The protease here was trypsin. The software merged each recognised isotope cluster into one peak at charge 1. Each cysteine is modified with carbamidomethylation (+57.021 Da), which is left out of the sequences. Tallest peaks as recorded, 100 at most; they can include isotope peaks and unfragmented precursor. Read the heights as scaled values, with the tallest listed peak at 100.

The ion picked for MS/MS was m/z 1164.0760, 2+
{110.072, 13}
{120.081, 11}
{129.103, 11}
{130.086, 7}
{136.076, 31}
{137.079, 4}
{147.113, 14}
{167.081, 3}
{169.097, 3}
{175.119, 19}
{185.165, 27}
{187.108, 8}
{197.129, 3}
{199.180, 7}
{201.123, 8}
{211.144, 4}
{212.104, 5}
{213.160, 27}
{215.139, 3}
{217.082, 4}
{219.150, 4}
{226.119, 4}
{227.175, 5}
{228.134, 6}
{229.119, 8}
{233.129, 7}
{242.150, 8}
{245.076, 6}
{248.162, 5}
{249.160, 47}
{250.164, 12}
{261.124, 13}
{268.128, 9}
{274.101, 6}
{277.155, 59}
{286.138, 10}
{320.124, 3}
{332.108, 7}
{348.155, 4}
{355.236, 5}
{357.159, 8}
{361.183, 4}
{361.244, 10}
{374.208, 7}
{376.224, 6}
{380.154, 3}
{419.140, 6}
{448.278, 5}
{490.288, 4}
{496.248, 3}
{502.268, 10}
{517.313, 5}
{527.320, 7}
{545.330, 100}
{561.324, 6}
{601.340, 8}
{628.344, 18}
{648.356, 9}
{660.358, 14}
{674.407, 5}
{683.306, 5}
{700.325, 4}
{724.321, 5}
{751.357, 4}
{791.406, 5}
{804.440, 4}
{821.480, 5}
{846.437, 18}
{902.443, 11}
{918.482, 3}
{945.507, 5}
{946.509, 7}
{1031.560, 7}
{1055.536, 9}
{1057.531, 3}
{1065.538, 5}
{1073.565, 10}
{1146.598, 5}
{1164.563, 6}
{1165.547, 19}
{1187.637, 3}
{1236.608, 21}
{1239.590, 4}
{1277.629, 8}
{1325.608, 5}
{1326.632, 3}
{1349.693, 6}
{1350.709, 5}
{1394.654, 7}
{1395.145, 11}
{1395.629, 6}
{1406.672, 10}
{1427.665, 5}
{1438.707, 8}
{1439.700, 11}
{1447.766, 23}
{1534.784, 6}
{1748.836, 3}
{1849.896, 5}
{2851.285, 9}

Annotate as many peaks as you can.
- 147.113: y1 +K
- 361.244: y3 +TL
- 448.278: y4 +S
- 545.330: y5 +P
- 660.358: y6 +D
- 846.437: y7 +W
- 945.507: y8 +V
- 1073.565: y9 +Q
- 277.155: b2 +YL
- 376.224: b3 +V
- 129.103: y1-18
- 130.086: y1-17
- 527.320: y5-18
- 249.160: a2
- 268.128: int. PST-18
- 286.138: int. PST
- 332.108: int. SDE
- 348.155: int. SPY
- 374.208: int. PYI
- 419.140: int. SSDE
- 502.268: int. PYIQ
- 136.076: imm. Y
- 137.079: imm. Y isotope
- 250.164: a2 isotope

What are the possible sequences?
YLVSSDESPYIQVWDPSTLK
Probability correct: 98%